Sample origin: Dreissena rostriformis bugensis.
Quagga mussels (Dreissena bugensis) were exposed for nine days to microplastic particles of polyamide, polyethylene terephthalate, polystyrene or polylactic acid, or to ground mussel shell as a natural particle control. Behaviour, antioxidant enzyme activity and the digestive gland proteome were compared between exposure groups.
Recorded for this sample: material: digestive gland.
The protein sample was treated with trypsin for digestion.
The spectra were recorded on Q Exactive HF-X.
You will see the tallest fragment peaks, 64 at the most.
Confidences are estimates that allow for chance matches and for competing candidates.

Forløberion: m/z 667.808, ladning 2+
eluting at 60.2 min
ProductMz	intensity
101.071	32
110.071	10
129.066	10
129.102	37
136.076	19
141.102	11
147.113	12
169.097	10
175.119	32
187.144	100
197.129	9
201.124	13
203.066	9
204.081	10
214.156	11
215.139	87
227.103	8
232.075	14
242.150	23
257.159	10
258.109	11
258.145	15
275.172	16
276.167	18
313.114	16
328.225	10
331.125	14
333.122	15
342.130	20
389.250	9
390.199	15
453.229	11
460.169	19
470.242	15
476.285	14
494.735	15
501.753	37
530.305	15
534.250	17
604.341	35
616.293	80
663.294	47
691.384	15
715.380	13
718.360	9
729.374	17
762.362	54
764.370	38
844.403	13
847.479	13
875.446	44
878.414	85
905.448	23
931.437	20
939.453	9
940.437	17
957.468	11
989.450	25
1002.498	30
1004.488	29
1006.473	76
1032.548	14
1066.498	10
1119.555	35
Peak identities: y1 175.12, y2 276.17, y4 534.25, y5 663.29, y6 762.36, y7 875.45, y8 1004.49, b2 203.07, b3 331.13, b4 460.17, b3-H2O 313.11, immonium Q 101.07
Sequences that fit:
1) DSQELVEEETR - firm
Monoisotopic mass: 1333.5998 Da; Explained intensity: 22%; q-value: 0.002; Source protein: Myosin motor domain-containing protein (DPMN_026642, A0A9D4RDQ0); Protein positions: 1212-1222; Neutral mass: 1333.601 Da; Cleavage: one end was not made by the enzyme; Residues the ladder does not order: D1-S2